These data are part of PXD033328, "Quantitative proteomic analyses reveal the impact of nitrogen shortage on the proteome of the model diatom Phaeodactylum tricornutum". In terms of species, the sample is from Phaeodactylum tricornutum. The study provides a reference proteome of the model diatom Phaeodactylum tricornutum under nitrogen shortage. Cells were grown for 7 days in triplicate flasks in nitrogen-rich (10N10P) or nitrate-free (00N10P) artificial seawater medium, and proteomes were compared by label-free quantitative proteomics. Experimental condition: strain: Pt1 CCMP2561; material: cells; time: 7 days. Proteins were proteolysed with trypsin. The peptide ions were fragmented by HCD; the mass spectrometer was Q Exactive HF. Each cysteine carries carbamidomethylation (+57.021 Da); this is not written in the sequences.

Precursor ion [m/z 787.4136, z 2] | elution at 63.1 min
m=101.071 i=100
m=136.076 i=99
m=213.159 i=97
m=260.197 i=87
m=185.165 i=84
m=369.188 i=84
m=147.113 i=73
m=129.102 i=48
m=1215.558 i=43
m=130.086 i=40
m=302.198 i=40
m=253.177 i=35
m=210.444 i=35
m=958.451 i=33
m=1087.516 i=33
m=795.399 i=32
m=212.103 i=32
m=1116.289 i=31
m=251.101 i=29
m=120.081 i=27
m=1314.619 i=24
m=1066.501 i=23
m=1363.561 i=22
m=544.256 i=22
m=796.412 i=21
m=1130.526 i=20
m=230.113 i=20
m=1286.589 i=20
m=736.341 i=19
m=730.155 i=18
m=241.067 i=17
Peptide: RPDPTDLYEQVLK, 0.99
Chemical formula: C70H112N18O23
Precursor error: -1.3 ppm
Matched intensity: 69%
Organism: Phaeodactylum tricornutum
Stretches of unproven order: R1-D3, P4-L7
Fragment annotation: Q immonium at 101.071 | y1-18 at 129.102 | y1-17 at 130.086 | Y immonium at 136.076 | y1 at 147.113 | internal VL-28 at 185.165 | internal VL at 213.159 | y2 at 260.197 | b3 at 369.188 | b9^2+ at 544.256 | b7 at 795.399 | b8 at 958.451 | b9 at 1087.516 | b10 at 1215.558 | b11 at 1314.619